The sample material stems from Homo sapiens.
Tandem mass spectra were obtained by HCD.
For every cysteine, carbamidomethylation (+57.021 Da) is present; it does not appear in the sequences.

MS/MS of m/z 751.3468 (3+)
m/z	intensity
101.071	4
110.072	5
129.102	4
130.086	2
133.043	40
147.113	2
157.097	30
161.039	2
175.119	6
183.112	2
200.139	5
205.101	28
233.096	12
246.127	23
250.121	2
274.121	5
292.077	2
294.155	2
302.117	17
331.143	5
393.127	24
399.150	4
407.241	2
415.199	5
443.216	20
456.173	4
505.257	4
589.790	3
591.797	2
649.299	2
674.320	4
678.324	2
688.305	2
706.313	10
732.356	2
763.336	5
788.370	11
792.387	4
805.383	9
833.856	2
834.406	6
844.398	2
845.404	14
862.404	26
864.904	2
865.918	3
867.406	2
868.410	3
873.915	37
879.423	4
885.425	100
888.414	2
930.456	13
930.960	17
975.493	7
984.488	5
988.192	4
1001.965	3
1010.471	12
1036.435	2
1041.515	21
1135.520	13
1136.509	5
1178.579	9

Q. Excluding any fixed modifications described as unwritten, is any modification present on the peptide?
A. No, none to report.

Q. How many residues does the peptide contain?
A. 21 residues.

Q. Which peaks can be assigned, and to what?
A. [(175.119, "y1 +R"), (505.257, "y4 +CAV"), (788.370, "y7 +PGE"), (885.425, "y8 +P"), (443.216, "y8++"), (984.488, "y9 +V"), (1041.515, "y10 +G"), (1178.579, "y11 +H"), (589.790, "y11++"), (732.356, "y14++ +GDL"), (845.404, "y16++ +PE"), (873.915, "y17++ +G"), (930.456, "y18++ +I"), (1010.471, "y19++ +C"), (233.096, "b2 +TM"), (393.127, "b3 +C"), (867.406, "y8-H2O"), (864.904, "y17-H2O++"), (1001.965, "y19-NH3++"), (205.101, "a2"), (129.102, "internal GV-CO"), (157.097, "internal GV"), (246.127, "internal CI-CO"), (274.121, "internal CI"), (292.077, "internal MC"), (294.155, "internal HGV"), (331.143, "internal CIG"), (399.150, "internal PEGD"), (407.241, "internal LHGV"), (110.072, "imm. H"), (133.043, "imm. C(cam)"), (930.960, "y18++ 13C")]

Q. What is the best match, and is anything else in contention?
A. TMCIGPEGDLHGVPPGECAVR (high, 99%)

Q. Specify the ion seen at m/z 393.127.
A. The peak at m/z 393.127 comes from b3, that is, the first 3 residues (TMC), charge 1+.

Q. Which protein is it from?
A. Betaine--homocysteine S-methyltransferase 1 (BHMT, Q93088), residues 184 to 204.

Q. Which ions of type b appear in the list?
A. b2 and b3.

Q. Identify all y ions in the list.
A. y1, y4, y7, y8, y9, y10, y11, y14, y16, y17, y18 and y19.